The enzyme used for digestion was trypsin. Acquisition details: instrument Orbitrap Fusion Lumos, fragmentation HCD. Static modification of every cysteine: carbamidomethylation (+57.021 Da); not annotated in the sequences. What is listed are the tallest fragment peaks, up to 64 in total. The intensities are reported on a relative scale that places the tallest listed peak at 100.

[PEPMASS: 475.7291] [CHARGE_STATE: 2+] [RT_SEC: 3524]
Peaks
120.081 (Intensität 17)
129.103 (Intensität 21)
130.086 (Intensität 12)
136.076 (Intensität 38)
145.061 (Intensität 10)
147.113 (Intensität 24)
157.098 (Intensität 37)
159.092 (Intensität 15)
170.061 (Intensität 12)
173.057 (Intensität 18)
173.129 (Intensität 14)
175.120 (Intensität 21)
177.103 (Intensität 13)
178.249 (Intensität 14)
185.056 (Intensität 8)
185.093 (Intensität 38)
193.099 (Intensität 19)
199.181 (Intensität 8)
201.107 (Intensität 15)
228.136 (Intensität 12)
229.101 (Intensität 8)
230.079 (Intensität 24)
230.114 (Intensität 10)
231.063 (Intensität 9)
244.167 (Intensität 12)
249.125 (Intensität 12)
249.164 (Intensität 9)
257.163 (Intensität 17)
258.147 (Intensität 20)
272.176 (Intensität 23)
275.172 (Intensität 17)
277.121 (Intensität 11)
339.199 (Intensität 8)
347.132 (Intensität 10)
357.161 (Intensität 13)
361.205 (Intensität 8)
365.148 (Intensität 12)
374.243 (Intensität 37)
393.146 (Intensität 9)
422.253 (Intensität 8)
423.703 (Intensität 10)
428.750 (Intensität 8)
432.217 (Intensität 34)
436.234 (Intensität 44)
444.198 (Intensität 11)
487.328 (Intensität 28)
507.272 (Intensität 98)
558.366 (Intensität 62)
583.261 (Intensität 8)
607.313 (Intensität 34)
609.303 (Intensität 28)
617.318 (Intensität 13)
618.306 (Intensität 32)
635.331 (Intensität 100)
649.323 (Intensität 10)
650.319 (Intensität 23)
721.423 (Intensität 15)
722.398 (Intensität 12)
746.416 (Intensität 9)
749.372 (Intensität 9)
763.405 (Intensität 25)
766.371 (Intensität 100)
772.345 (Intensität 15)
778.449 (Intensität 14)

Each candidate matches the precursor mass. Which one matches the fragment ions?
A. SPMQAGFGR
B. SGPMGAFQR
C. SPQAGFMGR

A, peptide SPMQAGFGR. b and y ions matched to peaks: 8 for A, 3 for B and 4 for C.

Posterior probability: 0.99
Assigned peaks:
m/z 120.081: Imm-F
m/z 157.098: a2
m/z 175.120: y1
m/z 185.093: b2
m/z 357.161: int(PMQ)
m/z 423.703: y8-NH3^2
m/z 432.217: y8^2
m/z 436.234: y4
m/z 444.198: b4
m/z 507.272: y5
m/z 618.306: y6-NH3
m/z 635.331: y6
m/z 766.371: y7